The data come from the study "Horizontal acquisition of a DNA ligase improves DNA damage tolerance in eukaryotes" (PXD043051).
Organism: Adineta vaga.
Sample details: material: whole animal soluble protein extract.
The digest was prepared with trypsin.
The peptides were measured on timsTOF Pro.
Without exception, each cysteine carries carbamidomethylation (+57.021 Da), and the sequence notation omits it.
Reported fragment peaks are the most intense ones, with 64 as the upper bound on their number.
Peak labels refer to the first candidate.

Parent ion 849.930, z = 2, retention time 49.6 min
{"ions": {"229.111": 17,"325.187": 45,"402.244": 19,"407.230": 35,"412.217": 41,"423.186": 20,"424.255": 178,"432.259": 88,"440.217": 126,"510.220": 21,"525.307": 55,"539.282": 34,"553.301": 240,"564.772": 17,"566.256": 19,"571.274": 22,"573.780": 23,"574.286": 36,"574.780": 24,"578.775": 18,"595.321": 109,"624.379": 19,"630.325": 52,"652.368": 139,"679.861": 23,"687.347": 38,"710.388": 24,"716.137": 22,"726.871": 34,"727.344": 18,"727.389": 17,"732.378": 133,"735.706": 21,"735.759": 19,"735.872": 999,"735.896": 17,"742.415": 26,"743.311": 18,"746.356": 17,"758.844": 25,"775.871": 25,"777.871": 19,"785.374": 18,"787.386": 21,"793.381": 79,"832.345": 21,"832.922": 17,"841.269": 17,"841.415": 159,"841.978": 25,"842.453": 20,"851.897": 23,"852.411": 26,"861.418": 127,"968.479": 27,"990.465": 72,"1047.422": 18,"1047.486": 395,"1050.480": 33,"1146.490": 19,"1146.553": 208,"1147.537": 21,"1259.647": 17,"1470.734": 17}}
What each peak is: internal PNI = 325.187; a_4 = 412.217; b_4-NH3 = 423.186; internal PNIV = 424.255; y_4 = 432.259; b_4 = 440.217; a_5 = 525.307; b_5 = 553.301; y_10-H2O(2+) = 564.772; y_10(2+) = 573.780; y_5 = 595.321; y_11(2+) = 630.325; b_6 = 652.368; y_12(2+) = 687.347; y_13-H2O(2+) = 726.871; b_13(2+) = 727.344; y_6 = 732.378; y_13(2+) = 735.872; y_14(2+) = 793.381; precursor-NH3(2+) = 841.415; y_7 = 861.418; y_8 = 990.465; y_9 = 1047.486; y_10 = 1146.553; y_11 = 1259.647; y_13 = 1470.734
First choice: LDPNIVGEEHYSVAR [99%]
Share of listed intensity explained: 80%
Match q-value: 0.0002
Stretches of unproven order: S12-V13, A14-R15